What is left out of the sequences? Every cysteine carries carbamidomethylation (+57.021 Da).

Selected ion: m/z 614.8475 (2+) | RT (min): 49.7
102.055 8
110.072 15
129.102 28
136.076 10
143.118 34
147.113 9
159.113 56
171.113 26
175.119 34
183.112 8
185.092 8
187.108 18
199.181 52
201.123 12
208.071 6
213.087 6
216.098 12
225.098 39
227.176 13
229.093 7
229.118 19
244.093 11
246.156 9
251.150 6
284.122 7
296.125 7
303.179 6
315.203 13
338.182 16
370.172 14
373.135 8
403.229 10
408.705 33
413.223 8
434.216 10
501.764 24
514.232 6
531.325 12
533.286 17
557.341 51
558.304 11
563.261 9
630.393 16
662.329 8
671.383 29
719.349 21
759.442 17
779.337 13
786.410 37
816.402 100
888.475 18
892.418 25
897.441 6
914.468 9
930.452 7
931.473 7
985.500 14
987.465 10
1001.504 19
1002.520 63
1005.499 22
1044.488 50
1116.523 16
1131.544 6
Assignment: LINEEVKVER - 99%
Monoisotopic mass: 1227.6823 Da
Mass error: -1.5 ppm
Share of listed intensity explained: 25%
Backbone bonds with an ion: 8 of 9
Identified fragments: 175.119 [y1]; 403.229 [y3]; 531.325 [y4]; 630.393 [y5]; 759.442 [y6]; 888.475 [y7]; 1002.520 [y8]; 501.764 [y8²⁺]; 558.304 [y9²⁺]; 227.176 [b2]; 985.500 [y8-NH3]; 199.181 [a2]; 373.135 [NEE internal]; 102.055 [imm(E)]
Looks chimeric with: SVGGNPGEVVCR (2+, m/z 615.80): 187.108 [b2]; 434.216 [y3]; 533.286 [y4]; 662.329 [y5]; 719.349 [y6]; 816.402 [y7]; 930.452 [y8]; 987.465 [y9]; 1044.488 [y10]

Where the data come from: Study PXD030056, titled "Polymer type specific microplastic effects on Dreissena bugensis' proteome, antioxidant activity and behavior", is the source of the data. Organism(s): Dreissena rostriformis bugensis. Sample conditions: material: digestive gland. Proteins were subjected to digestion with trypsin. The peptides were measured on Q Exactive HF-X.